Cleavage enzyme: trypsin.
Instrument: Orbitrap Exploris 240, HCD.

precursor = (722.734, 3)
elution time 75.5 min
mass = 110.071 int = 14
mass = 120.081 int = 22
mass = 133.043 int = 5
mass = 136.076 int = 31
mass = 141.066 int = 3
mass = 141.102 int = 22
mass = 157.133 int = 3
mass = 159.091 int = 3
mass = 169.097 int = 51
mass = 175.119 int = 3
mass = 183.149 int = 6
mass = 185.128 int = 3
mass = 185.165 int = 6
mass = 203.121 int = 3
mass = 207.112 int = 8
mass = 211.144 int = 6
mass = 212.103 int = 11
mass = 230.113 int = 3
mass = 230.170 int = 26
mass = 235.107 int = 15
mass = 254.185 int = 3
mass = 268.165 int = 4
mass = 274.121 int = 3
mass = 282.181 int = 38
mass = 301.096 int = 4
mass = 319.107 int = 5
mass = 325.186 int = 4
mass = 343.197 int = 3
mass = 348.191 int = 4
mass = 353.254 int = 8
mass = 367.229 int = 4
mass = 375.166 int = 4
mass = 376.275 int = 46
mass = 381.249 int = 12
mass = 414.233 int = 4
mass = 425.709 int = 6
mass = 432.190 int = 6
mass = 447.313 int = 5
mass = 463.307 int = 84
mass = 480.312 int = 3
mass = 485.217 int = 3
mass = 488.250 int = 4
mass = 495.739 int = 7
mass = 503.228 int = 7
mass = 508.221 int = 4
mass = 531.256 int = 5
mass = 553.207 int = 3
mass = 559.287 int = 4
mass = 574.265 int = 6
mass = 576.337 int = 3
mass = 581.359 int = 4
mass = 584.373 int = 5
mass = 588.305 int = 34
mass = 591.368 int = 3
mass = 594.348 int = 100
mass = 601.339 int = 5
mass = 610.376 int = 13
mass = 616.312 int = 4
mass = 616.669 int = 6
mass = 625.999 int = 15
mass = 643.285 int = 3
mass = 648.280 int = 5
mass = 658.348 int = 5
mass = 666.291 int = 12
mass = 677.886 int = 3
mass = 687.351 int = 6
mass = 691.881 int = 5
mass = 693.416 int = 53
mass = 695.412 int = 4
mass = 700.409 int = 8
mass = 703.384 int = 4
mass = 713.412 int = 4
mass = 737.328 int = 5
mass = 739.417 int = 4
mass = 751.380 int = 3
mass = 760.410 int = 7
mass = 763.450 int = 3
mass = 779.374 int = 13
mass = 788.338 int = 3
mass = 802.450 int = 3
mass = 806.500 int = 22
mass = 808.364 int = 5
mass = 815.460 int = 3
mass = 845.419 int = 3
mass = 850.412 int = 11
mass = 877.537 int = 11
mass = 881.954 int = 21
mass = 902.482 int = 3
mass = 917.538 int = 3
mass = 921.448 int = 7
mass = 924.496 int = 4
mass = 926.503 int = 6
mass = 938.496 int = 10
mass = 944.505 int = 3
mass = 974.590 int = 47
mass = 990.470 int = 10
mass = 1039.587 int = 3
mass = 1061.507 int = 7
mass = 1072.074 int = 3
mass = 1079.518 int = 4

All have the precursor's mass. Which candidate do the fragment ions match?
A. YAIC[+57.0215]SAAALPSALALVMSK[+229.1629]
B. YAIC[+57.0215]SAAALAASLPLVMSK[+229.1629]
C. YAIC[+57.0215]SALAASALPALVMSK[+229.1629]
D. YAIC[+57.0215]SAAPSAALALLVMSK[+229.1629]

C, which is YAIC[+57.0215]SALAASALPALVMSK[+229.1629]. Number of matched b and y ions: 13 for A, 12 for B, 15 for C and 10 for D.

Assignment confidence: high
Fragment assignments: 133.043 -> C(cam) immonium, 136.076 -> Y immonium, 141.102 -> internal-PA-CO, 157.133 -> internal-AI-CO, 169.097 -> internal-PA, 183.149 -> internal-LP-CO, 185.128 -> internal-AI, 207.112 -> a2+, 211.144 -> internal-LP, 212.103 -> internal-AAS-H2O, 230.113 -> internal-AAS, 230.170 -> cleaved tag, 235.107 -> b2+, 274.121 -> internal-IC[+57.0215], 282.181 -> internal-ALP, 301.096 -> internal-C[+57.0215]SA-H2O, 319.107 -> internal-C[+57.0215]SA, 343.197 -> internal-SALA, 348.191 -> b3+, 376.275 -> y1+, 381.249 -> internal-PALV, 432.190 -> internal-AIC[+57.0215]S, 463.307 -> y2+, 508.221 -> b4+, 576.337 -> y3-H2O+, 594.348 -> y3+, 648.280 -> b6-H2O+, 666.291 -> b6+, 693.416 -> y4+, 751.380 -> a7+, 779.374 -> b7+, 806.500 -> y5+, 850.412 -> b8+, 877.537 -> y6+, 921.448 -> b9+, 974.590 -> y7+, 990.470 -> b10-H2O+, 1061.507 -> b11-H2O+, 1079.518 -> b11+